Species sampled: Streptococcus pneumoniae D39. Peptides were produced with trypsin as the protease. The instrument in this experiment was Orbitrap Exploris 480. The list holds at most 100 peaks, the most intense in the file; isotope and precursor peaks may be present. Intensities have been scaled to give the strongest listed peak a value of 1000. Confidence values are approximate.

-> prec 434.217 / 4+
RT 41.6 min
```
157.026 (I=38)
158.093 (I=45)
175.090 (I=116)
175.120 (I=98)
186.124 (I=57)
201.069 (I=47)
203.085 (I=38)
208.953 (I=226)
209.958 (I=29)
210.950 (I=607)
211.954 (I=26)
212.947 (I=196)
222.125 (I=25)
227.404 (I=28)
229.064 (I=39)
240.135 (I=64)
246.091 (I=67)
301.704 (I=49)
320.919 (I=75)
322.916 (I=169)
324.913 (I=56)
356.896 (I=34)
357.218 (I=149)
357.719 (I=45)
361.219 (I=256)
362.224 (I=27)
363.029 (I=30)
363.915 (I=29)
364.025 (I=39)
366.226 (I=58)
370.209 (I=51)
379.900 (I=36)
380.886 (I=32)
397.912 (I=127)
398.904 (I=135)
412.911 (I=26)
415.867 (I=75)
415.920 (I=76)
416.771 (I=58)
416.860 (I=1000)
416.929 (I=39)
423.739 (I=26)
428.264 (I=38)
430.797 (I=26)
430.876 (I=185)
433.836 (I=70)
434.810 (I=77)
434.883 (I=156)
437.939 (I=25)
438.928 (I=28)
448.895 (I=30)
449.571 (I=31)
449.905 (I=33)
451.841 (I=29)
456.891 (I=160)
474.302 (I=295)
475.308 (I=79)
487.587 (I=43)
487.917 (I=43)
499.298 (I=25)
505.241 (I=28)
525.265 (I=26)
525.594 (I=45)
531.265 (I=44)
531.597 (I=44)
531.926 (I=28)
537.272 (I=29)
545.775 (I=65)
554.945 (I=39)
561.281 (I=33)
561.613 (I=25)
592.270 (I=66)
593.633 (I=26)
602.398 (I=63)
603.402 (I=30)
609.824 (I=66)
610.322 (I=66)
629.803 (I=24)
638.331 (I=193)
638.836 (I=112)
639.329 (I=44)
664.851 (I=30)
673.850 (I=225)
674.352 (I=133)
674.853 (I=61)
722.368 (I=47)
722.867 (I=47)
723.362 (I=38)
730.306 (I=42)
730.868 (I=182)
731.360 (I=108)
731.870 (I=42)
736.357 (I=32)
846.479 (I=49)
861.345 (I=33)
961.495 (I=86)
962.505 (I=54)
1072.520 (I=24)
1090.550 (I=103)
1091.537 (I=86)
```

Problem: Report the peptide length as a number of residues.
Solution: The peptide has 16 residues.

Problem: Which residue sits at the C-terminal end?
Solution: Residue: arginine (R).

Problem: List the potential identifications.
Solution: AAMNAGKEDDEKISVR, high

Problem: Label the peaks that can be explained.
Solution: y1 (175.120), y3 (361.219), y4 (474.302), y5 (602.398), y5^2 (301.704), y6^2 (366.226), y7 (846.479), y7^2 (423.739), y8 (961.495), y9 (1090.550), y9^2 (545.775), y10^2 (609.824), y11^2 (638.331), y12^2 (673.850), y12^3 (449.571), y13^2 (730.868), y13^3 (487.587), y14^3 (531.265), y15^3 (554.945), y1-NH3 (158.093), y6-H2O^2 (357.218), y9-H2O (1072.520), y12-H2O^2 (664.851), y13-NH3^2 (722.368), y6-H2O^2 13C (357.719), y3 13C (362.224), y12^3 13C (449.905), y4 13C (475.308), y14^3 13C (531.597), y5 13C (603.402), y10^2 13C (610.322), y11^2 13C (638.836), y12^2 13C (674.352), y12^2 13C2 (674.853), y13-NH3^2 13C (722.867), y13-NH3^2 13C2 (723.362), y8 13C (962.505)